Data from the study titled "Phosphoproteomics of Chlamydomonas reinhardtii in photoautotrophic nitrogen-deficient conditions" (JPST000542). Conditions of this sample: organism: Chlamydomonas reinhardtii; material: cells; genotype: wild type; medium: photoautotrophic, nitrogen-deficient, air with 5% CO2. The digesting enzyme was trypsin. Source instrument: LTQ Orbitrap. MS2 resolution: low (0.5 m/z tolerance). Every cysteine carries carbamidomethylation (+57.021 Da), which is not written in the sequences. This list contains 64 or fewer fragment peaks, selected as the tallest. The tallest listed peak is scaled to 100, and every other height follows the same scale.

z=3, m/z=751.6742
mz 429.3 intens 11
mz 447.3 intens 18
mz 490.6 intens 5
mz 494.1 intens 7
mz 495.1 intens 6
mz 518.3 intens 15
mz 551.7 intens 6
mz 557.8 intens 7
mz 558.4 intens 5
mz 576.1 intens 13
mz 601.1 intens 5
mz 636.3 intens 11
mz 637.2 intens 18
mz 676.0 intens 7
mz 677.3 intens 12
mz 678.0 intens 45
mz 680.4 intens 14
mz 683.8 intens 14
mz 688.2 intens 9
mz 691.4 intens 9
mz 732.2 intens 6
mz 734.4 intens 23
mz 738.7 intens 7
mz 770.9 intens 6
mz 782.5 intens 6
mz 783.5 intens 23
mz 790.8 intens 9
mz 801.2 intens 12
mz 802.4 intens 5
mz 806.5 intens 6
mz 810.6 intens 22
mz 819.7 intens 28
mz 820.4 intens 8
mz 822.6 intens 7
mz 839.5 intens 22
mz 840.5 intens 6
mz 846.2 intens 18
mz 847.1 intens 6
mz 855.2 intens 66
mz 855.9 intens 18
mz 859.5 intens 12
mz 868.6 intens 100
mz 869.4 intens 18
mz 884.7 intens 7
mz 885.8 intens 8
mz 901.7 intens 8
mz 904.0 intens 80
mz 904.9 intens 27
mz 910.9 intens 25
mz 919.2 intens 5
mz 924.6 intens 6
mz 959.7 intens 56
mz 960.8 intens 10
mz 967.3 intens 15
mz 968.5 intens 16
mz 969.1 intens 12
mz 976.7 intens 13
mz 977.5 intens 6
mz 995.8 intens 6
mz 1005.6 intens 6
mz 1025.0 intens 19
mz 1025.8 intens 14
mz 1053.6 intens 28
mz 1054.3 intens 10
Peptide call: FGLEAGLLT(+79.97)ALTS(+79.97)KDEGGEGK
Match probability: 55%
Alternatives: FGLEAGLLT(+79.97)ALT(+79.97)SKDEGGEGK - 40%
Too few site-determining ions to place the modification firmly.
Observed mass: 2252.001 Da
Ion assignments (top candidate): 429.3 b4-H2O or y5-H2O; 447.3 y5 or b4; 518.3 b5; 601.1 y11 2+; 636.3 y12 2+; 678.0 y13-H3PO4 2+ or y19-H2O 3+; 691.4 y7; 783.5 y14 2+ or b8-H2O; 819.7 y16-H3PO4 2+; 839.5 b15 2+; 855.2 b16-H3PO4 2+ or y17-H3PO4 2+; 868.6 y16 2+; 884.7 b9-H3PO4; 904.0 y17 2+ or b16 2+; 959.7 y18-H2O 2+; 968.5 y9-H2O or y18 2+; 976.7 b19-H3PO4 2+; 1025.0 y19 2+; 1053.6 b10 or y20 2+; 1054.3 b20 2+